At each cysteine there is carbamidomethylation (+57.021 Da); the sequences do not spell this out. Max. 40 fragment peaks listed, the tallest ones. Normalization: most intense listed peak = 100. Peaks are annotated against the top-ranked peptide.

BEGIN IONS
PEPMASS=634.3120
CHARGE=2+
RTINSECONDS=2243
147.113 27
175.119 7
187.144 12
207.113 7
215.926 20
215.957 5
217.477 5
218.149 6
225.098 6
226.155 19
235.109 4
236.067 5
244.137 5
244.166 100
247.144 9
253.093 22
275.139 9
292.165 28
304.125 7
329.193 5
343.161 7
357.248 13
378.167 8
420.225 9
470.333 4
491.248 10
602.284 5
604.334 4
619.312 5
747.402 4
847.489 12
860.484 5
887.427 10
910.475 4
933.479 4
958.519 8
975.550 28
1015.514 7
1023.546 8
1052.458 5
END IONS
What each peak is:
m/z 147.113: y(1)
m/z 218.149: y(2)
m/z 887.427: y(7)
m/z 1015.514: y(8)
m/z 253.093: b(2)
m/z 225.098: a(2)
Possible sequences:
1. DHKFDLMYAK: 65%
2. none of these: 35%
Precursor neutral mass: 1266.609 Da

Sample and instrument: This one is from Bos taurus. Sample details: material: anterior pituitary; time: 21 weeks of age. Digestion was done with trypsin. Tandem mass spectra were obtained on Q Exactive HF by means of HCD fragmentation.